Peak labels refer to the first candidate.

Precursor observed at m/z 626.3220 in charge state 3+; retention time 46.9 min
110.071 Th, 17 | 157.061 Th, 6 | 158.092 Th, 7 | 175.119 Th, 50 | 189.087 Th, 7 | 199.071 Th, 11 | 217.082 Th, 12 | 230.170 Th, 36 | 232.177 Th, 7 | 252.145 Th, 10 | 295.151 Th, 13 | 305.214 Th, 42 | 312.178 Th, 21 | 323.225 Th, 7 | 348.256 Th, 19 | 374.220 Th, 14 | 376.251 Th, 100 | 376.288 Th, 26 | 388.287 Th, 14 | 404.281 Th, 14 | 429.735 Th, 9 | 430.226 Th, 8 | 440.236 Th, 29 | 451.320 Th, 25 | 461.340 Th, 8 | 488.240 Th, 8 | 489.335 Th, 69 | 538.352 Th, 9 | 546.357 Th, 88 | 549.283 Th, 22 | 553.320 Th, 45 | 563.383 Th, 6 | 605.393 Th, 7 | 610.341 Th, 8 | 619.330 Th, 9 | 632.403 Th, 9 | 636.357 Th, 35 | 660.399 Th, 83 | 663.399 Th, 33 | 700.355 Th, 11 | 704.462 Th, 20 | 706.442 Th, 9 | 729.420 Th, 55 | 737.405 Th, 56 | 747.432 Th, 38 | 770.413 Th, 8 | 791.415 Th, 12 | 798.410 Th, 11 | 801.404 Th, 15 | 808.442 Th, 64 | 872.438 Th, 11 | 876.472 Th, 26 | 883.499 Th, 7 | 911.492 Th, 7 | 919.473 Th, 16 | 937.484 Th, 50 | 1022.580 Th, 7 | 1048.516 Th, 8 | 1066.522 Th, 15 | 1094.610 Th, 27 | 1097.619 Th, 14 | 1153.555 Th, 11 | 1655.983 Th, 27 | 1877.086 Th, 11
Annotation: y1 175.119; y2 312.178; y3 440.236; y4 553.320; y5 700.355; y6 801.404; y7 872.438; b1 376.251; b2 489.335; b3 546.357; b4 660.399; b5 747.432; b6 876.472; y1-NH3 158.092; y2-NH3 295.151; y5-CH4SO 636.357; y6-CH4SO 737.405; y7-CH4SO 808.442; y8-CH4SO 937.484; y9-CH4SO 1066.522; y10-CH4SO 1153.555; b5-H2O 729.420; a1 348.256; a2 461.340; a4 632.403; int. SE-CO 189.087; int. SE-H2O 199.071; int. SE 217.082; imm. H 110.071; cleaved tag 305.214
First choice: (tmtpro)-ALGNSEEATM(ox)LQHR
Estimated confidence: 99%
PTMs: a TMTpro tag on the N-terminus and oxidation on M10
Chemical formula: C71[13C]7H130N22[15N]2O27S
Calculated monoisotopic mass: 1875.9434 Da
Precursor mass error: +0.4 ppm
Share of listed intensity explained: 69%
Backbone bonds with an ion: 13 of 13
Precursor neutral mass: 1875.944 Da
Order taken from the database: none

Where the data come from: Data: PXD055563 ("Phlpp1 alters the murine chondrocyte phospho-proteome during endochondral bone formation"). The sample material stems from Mus musculus. Sample conditions: material: chondrocytes; extract: total protein (unenriched); fraction: 07. The proteins were cleaved with trypsin. The data come from Orbitrap Fusion Lumos.